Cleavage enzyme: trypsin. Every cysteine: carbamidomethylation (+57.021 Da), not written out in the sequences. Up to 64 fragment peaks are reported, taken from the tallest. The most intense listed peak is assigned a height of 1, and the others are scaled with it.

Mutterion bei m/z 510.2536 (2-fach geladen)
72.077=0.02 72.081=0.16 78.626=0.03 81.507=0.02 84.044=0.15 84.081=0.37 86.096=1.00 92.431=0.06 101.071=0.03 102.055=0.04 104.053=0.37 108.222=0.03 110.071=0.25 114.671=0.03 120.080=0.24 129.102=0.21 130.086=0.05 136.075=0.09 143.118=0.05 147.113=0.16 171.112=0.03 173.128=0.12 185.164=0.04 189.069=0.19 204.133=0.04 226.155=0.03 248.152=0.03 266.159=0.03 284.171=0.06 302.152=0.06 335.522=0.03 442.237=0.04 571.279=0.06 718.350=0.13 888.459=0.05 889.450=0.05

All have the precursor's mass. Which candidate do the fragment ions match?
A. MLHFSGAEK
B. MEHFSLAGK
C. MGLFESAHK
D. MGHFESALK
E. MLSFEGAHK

C; MGLFESAHK.

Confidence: 99%
Annotated peaks:
| m/z | ion |
|---|---|
| 86.096 | immonium L/I |
| 84.081 | immonium K-NH3 |
| 104.053 | immonium M |
| 110.071 | immonium H |
| 120.080 | immonium F |
| 129.102 | y1-H2O |
| 189.069 | b2 |
| 147.113 | y1 |
| 84.044 | immonium E-H2O |
| 718.350 | y6 |
| 571.279 | y5 |
| 284.171 | y2 |
| 302.152 | b3 |
| 888.459 | y8 |
| 130.086 | y1-NH3 |
| 143.118 | internal GL-CO |
| 102.055 | immonium E |
| 442.237 | y4 |
| 171.112 | internal GL |
| 266.159 | y2-H2O |